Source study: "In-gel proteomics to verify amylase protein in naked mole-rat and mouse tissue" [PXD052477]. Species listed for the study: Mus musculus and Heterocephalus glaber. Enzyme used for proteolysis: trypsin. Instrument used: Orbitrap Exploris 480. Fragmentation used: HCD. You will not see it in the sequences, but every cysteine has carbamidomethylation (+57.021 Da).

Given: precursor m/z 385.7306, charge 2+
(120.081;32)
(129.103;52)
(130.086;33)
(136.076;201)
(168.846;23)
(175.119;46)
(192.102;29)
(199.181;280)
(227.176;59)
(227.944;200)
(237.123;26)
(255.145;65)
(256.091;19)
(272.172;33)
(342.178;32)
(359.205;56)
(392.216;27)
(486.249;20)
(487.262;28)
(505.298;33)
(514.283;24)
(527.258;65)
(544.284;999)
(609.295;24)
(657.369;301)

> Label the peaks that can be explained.
- y1, 175.119
- a2, 199.181
- b2, 227.176
- y2-NH3, 255.145
- y2, 272.172
- y3-NH3, 342.178
- y3, 359.205
- y4, 487.262
- y5-NH3, 527.258
- y5, 544.284
- y6, 657.369

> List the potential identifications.
LLGQSPR
How sure: near certain

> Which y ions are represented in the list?
y1, y2, y3, y4, y5 and y6.